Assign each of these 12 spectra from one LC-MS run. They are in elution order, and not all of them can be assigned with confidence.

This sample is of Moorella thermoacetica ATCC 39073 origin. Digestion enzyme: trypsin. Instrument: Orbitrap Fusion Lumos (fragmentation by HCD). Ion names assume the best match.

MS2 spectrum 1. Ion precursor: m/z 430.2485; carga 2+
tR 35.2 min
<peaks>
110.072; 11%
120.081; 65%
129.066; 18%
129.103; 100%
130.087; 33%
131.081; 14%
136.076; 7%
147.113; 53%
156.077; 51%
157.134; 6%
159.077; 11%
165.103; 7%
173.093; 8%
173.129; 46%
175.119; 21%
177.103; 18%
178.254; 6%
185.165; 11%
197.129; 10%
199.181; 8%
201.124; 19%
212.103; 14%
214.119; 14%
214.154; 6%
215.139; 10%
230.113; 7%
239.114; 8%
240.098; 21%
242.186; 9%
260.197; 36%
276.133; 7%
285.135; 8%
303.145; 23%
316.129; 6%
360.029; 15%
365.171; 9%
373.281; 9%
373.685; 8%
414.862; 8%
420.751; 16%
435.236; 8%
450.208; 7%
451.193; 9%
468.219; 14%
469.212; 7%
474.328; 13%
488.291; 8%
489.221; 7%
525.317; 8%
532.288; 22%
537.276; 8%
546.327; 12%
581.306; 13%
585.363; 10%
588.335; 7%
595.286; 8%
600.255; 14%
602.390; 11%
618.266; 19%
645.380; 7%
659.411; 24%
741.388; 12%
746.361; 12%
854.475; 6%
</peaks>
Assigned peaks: 175.119 y1 +R; 435.236 y3 +PY; 532.288 y4 +P; 214.119 b2 +VN; 136.076 Imm-Y
Possible identities:
  VNLPPYR via the M+1 peak, fair
  QQELTLK, speculative
The fragments do not clearly separate these candidates.

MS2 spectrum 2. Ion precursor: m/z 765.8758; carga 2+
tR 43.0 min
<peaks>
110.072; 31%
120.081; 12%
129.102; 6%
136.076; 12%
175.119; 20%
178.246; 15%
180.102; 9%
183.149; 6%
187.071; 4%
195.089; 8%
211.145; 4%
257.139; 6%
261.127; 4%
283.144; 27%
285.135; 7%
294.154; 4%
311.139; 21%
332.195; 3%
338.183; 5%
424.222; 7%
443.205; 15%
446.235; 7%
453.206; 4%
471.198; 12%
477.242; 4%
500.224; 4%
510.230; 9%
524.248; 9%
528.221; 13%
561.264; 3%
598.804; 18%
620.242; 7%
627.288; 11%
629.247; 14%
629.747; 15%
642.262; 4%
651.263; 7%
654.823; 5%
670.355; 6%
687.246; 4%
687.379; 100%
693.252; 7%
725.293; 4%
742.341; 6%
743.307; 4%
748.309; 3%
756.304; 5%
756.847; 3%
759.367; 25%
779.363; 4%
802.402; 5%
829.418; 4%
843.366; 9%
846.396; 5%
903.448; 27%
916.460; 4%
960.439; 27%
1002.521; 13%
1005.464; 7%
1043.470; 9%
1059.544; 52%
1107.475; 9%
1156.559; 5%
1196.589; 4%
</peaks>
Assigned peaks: 175.119 y1 +R; 477.242 y4 +NST; 687.379 y6 +PL; 802.402 y7 +D; 903.448 y8 +T; 1002.521 y9 +V; 1059.544 y10 +G; 598.804 y11(2+) +H; 187.071 b2 +GE; 471.198 b4 +FH; 528.221 b5 +G; 627.288 b6 +V; 843.366 b8 +TD; 670.355 y6-17; 443.205 a4; 500.224 a5; 183.149 internal-PL-28; 195.089 internal-HG; 211.145 internal-PL; 257.139 internal-FH-28; 285.135 internal-FH; 294.154 internal-HGV; 110.072 Imm-H; 120.081 Imm-F
Possible identities:
  GEFHGVTDPLNSTR via the M+1 peak, tentative
  GEFHGVTDPINSTR via the M+1 peak, tentative
The sequence fits with Ile and with Leu.

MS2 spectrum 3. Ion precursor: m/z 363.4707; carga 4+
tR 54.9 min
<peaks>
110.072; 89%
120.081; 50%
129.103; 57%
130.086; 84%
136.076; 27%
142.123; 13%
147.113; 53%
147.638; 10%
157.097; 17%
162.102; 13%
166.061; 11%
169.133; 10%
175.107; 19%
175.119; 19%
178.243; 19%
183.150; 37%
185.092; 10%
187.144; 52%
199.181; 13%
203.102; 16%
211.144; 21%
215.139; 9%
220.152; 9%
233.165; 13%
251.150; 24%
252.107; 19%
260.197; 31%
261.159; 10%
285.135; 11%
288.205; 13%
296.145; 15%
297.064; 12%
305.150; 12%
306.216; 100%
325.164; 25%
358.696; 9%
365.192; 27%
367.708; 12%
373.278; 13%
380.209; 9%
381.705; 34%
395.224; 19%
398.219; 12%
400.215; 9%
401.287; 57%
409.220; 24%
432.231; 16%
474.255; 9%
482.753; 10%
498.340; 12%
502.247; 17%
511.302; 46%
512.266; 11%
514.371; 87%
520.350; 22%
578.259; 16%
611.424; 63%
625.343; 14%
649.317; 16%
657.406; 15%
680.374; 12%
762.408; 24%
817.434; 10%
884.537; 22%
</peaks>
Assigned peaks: 147.113 y1 +K; 260.197 y2 +I; 373.278 y3 +L; 187.144 y3(2+); 520.350 y4 +F; 657.406 y5 +H; 884.537 y7 +NL; 511.302 y8(2+) +H; 215.139 b2 +LT; 680.374 b6; 129.103 y1-18; 130.086 y1-17; 365.192 internal-IHN; 398.219 internal-LHF; 512.266 internal-NLHF; 110.072 Imm-H; 120.081 Imm-F
Possible identities:
  LTTIHNLHFLIK via the M+1 peak, firm
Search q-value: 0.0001

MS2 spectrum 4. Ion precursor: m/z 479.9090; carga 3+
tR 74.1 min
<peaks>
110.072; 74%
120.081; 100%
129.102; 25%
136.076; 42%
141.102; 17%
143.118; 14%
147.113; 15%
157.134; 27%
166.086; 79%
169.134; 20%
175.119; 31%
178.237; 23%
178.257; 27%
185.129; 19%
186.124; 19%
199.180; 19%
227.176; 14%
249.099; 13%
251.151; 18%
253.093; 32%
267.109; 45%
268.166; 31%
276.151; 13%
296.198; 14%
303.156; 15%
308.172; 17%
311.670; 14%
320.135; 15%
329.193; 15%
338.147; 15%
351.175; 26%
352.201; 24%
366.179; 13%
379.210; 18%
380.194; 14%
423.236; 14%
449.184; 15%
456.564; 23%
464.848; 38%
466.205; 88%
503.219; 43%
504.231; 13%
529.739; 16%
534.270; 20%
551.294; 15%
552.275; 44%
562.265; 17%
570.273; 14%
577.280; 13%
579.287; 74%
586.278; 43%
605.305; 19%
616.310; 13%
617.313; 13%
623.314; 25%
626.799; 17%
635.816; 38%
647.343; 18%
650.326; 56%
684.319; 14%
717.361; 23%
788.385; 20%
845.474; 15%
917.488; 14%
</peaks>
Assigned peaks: 166.086 y1 +F; 503.219 y4 +HEA; 616.310 y5 +I; 717.361 y6 +T; 788.385 y7 +A; 351.175 b3 +NVH; 466.205 b4 +D; 579.287 b5 +L; 650.326 b6 +A; 449.184 b4-17; 562.265 b5-17; 917.488 b9-18; 186.124 a2; 551.294 a5; 320.135 internal-HEA-18; 338.147 internal-HEA; 352.201 internal-TIH; 366.179 internal-HDL; 380.194 internal-IHE; 423.236 internal-ATIH; 110.072 Imm-H; 120.081 Imm-F
Possible identities:
  NVHDLAATIHEAF, firm
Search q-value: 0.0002; Termini: one end was not made by the enzyme

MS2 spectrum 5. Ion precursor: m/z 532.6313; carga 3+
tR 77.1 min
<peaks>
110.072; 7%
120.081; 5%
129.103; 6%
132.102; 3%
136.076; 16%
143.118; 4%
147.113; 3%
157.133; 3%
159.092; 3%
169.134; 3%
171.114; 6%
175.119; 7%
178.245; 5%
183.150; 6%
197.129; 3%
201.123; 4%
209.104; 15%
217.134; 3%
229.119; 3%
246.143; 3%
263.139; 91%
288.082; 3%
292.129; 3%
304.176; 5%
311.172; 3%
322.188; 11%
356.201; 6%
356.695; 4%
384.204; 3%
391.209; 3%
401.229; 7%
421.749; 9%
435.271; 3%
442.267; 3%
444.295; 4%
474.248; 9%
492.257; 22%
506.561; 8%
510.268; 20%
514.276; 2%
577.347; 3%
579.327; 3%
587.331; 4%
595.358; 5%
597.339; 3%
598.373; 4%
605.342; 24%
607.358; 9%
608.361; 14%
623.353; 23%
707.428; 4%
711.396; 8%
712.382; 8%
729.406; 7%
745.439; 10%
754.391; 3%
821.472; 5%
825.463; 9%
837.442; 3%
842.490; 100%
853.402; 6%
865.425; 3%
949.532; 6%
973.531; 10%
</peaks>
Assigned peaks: 132.102 y1 +L; 246.143 y2 +N; 442.267 y4 +PV; 598.373 y5 +R; 745.439 y6 +F; 842.490 y7 +P; 421.749 y7(2+); 973.531 y8 +M; 209.104 b2 +HA; 322.188 b3 +I; 510.268 b5 +ST; 623.353 b6 +I; 754.391 b7 +M; 229.119 y2-17; 825.463 y7-17; 304.176 b3-18; 391.209 b4-18; 492.257 b5-18; 605.342 b6-18; 595.358 a6; 169.134 internal-PV-28; 197.129 internal-PV; 201.123 internal-IS; 311.172 internal-PVN; 401.229 internal-PFR; 711.396 internal-PFRPVN; 110.072 Imm-H; 120.081 Imm-F
Possible identities:
  HAISTIMPFRPVNL, firm
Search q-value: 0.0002; Species: Moorella thermoacetica; Termini: one end was not made by the enzyme

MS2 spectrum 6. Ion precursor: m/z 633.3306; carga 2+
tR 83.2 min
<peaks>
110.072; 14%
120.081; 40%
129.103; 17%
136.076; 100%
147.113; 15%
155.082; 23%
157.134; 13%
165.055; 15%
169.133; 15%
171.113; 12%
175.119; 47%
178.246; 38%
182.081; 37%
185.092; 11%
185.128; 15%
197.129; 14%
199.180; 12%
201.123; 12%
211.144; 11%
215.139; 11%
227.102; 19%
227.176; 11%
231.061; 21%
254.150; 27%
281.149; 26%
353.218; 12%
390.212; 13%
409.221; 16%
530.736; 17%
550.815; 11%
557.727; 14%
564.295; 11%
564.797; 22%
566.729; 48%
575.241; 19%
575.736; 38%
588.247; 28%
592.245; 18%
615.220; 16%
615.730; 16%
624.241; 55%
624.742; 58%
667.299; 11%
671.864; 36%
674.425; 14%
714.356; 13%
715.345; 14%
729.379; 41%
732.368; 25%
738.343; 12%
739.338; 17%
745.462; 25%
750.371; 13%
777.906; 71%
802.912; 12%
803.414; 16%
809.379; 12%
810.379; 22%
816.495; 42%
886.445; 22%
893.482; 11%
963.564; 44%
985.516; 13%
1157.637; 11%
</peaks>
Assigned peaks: 182.081 y1 +Y; 281.149 y2 +V; 171.113 b2 +VA; 732.368 b8; 886.445 b10 +PG; 985.516 b11 +V; 714.356 b8-18; 715.345 b8-17; 254.150 internal-PGV; 353.218 internal-PGVV; 120.081 Imm-F; 136.076 Imm-Y
Possible identities:
  VAATAGNFPGVVY, good
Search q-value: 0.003; Termini: one end was not made by the enzyme

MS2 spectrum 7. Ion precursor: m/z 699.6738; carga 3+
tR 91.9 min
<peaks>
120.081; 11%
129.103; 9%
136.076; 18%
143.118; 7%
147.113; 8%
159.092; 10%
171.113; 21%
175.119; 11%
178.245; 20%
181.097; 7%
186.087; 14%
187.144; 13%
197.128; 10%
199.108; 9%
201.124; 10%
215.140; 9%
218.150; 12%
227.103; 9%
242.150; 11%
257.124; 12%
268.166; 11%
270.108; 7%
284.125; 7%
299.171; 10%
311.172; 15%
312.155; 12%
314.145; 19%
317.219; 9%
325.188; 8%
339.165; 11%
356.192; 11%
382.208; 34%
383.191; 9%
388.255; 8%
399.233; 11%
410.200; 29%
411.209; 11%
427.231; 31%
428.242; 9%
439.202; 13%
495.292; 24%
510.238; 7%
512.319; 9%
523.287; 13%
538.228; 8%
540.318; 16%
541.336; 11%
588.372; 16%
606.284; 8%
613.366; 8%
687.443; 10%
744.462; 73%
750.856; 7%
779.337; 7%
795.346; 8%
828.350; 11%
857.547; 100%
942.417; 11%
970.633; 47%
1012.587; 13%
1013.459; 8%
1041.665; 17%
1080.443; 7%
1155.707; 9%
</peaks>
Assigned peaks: 175.119 y1 +R; 828.350 y7; 750.856 y13(2+); 227.103 b2 +PE; 538.228 y4-17; 199.108 a2; 136.076 Imm-Y; 159.092 Imm-W
Possible identities:
  PELAWPADLYLEGSDQHR, speculative

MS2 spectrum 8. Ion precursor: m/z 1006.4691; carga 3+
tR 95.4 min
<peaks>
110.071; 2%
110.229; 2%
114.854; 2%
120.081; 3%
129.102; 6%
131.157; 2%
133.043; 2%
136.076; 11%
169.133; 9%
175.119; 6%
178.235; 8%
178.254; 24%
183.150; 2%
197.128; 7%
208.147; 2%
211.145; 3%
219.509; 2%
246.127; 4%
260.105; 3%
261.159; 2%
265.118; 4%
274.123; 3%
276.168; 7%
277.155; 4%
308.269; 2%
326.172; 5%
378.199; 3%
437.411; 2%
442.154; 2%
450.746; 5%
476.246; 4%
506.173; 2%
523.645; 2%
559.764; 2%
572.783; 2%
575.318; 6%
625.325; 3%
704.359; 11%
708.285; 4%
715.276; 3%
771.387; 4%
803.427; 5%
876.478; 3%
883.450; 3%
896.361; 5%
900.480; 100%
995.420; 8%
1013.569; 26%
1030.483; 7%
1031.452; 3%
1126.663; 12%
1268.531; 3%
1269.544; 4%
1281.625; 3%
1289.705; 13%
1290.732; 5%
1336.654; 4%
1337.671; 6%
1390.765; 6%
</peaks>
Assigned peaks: 175.119 y1 +R; 276.168 y2 +T; 476.246 y4 +AE; 575.318 y5 +V; 704.359 y6 +E; 803.427 y7 +V; 900.480 y8 +P; 450.746 y8(2+); 1013.569 y9 +I; 1126.663 y10 +I; 1289.705 y11 +Y; 1390.765 y12 +T; 708.285 b6; 896.361 b8 +GM; 995.420 b9 +V; 1268.531 b11 +C(cam)I; 883.450 y8-17; 169.133 internal-PV-28; 183.150 internal-IP-28; 197.128 internal-PV; 211.145 internal-IP; 246.127 internal-C(cam)I-28; 260.105 internal-VC(cam); 265.118 internal-TY; 274.123 internal-C(cam)I; 277.155 internal-YI; 326.172 internal-PVE; 625.325 internal-PVEVAE; 133.043 Imm-C(cam); 136.076 Imm-Y; 1269.544 b11 isotope
Possible identities:
  YKDGEN(deam)GMVC(cam)IGDGETYIIPVEVAETR via the M+1 peak, good

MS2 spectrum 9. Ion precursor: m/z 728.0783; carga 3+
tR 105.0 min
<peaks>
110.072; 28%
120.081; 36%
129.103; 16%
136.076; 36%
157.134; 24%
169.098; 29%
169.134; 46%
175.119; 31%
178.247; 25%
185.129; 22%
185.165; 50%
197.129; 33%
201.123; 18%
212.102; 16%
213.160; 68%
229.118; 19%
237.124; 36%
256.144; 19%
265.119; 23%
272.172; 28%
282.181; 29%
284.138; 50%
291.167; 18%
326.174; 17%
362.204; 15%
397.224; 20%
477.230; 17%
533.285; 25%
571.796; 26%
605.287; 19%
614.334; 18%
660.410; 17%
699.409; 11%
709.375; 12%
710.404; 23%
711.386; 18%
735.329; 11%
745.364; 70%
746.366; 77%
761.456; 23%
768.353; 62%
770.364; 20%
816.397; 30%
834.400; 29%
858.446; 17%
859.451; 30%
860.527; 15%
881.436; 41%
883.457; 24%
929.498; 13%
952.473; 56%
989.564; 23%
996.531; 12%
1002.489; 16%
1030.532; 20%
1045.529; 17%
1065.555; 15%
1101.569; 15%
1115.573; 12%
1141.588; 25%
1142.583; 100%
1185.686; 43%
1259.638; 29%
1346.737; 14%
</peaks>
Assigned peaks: 175.119 y1 +R; 660.410 y6; 761.456 y7 +T; 860.527 y8 +V; 989.564 y9 +E; 1185.686 y11 +PV; 213.160 b2 +LV; 770.364 b7; 883.457 b8 +I; 996.531 b9 +L; 185.165 a2
Possible identities:
  LVDQAENILPVEVTSAITLR via the M+1 peak, good
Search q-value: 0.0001

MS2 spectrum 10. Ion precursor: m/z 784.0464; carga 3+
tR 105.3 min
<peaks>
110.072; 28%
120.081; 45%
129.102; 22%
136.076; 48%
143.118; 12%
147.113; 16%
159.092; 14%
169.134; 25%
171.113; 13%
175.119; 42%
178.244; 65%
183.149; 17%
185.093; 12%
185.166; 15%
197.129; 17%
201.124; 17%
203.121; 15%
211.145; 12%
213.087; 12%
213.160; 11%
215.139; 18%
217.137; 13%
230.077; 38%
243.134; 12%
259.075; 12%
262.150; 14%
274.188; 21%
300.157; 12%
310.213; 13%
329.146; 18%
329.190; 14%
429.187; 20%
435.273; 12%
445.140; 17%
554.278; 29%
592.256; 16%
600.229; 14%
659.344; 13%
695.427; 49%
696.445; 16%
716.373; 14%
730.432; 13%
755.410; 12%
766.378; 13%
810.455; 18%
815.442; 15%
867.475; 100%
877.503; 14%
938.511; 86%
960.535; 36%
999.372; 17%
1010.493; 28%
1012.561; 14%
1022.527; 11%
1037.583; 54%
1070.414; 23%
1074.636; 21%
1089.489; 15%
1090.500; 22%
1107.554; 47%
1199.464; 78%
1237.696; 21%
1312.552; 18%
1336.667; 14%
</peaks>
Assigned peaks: 175.119 y1 +R; 435.273 y3 +FI; 695.427 y5 +FL; 810.455 y6 +D; 867.475 y7 +G; 938.511 y8 +A; 1037.583 y9 +V; 429.187 b3 +YQH; 592.256 b4 +Y; 999.372 b7 +YED; 1070.414 b8 +A; 1199.464 b9 +E; 600.229 b9(2+); 1312.552 b10 +I; 143.118 internal-VA-28; 171.113 internal-VA; 185.166 internal-IV-28; 213.160 internal-IV; 215.139 internal-EI-28; 243.134 internal-EI; 110.072 Imm-H; 120.081 Imm-F; 136.076 Imm-Y
Possible identities:
  YQHYYEDAEIVAGDFLFIR via the M+1 peak, firm
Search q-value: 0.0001

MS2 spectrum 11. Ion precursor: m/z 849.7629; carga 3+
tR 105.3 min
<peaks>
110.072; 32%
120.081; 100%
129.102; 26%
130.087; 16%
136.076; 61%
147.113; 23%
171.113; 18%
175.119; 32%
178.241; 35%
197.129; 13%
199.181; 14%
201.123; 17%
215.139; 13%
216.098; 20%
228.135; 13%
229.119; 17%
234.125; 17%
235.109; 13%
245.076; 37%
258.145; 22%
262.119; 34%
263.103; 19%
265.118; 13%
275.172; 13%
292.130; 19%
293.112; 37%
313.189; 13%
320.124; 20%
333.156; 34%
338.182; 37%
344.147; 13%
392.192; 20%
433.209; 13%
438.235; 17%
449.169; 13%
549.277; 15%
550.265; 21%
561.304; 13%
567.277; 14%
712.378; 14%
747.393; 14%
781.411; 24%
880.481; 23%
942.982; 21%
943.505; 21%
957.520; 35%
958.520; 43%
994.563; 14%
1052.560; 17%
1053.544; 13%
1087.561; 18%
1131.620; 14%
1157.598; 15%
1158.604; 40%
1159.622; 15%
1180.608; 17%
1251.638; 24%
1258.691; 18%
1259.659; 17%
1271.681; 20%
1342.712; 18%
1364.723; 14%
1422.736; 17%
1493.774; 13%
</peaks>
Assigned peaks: 147.113 y1 +K; 275.172 y2 +Q; 438.235 y3 +Y; 567.277 y4 +E; 781.411 y6 +TL; 880.481 y7 +V; 1258.691 y11; 171.113 b2 +LG; 433.209 b4 +FD; 129.102 y1-18; 130.087 y1-17; 258.145 y2-17; 292.130 internal-AYG; 320.124 internal-GFD; 344.147 internal-DEV; 449.169 internal-GFDE; 110.072 Imm-H; 120.081 Imm-F; 136.076 Imm-Y
Possible identities:
  LGFDEVYEVAYGAHLVTLEYQK via the M+3 peak, good
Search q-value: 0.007

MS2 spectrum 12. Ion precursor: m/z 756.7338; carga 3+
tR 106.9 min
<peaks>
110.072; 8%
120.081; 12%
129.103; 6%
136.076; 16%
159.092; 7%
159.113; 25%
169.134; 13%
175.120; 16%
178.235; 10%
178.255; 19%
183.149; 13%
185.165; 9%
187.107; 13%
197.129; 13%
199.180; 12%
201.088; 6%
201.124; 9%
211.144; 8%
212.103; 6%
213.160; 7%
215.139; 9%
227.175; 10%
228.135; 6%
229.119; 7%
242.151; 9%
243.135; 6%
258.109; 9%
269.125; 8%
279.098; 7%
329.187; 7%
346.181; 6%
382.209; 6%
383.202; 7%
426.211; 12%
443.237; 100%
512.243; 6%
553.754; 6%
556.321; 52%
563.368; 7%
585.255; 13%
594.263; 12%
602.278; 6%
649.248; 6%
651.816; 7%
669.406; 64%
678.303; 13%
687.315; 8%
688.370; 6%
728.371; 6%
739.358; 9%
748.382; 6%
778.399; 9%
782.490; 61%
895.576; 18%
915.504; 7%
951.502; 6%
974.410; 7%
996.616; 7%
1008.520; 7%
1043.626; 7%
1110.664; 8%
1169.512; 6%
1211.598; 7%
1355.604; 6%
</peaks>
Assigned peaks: 175.120 y1 +R; 346.181 y3 +GN; 443.237 y4 +P; 556.321 y5 +L; 669.406 y6 +L; 782.490 y7 +L; 895.576 y8 +L; 996.616 y9 +T; 1110.664 y10 +N; 187.107 b2 +SV; 974.410 b10; 426.211 y4-17; 1355.604 b14-18; 159.113 a2; 183.149 internal-LP-28; 197.129 internal-TL-18; 199.180 internal-LL-28; 201.088 internal-AE; 211.144 internal-LP; 215.139 internal-TL; 227.175 internal-LL; 243.135 internal-EL; 269.125 internal-PGN; 382.209 internal-LPGN
Possible identities:
  SVNN(deam)GATAEELANTLLLLPGNR, fair
  SVN(deam)NGATAEELANTLLLLPGNR, speculative
Localization is not certain.
Species: Moorella thermoacetica